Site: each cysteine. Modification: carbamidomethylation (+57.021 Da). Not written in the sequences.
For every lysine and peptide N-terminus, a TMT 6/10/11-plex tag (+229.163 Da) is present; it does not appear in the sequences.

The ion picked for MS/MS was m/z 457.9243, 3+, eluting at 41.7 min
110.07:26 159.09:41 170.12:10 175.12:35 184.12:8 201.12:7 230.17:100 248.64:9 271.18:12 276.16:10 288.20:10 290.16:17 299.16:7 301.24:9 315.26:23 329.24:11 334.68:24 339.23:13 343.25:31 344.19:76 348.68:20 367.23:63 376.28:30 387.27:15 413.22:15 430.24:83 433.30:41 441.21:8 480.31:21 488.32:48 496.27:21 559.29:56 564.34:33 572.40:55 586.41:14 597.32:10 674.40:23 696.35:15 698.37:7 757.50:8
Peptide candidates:
1) HETTWTVLR - 99%
Molecular formula: C59[13C]4H99N16[15N]O17 | Explained intensity: 44% | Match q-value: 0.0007 | Order not shown by the fragments: none
What each peak is: 175.12 -> y1, 288.20 -> y2, 387.27 -> y3, 488.32 -> y4, 674.40 -> y5, 367.23 -> b1, 184.12 -> b1^2, 496.27 -> b2, 248.64 -> b2^2, 597.32 -> b3, 299.16 -> b3^2, 698.37 -> b4, 271.18 -> y2-NH3, 290.16 -> b3-H2O^2, 339.23 -> a1, 201.12 -> internal-TV, 110.07 -> immonium H, 159.09 -> immonium W, 230.17 -> intact tag

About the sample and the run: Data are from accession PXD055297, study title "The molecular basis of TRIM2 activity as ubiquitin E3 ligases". The study's record names Homo sapiens and Mus musculus. Sample conditions: method: TMT isobaric labelling, high pH reversed-phase fractionation, nanoLC-MS/MS DDA; fraction: fraction 11. Proteolysis: trypsin. Fragmentation type: HCD.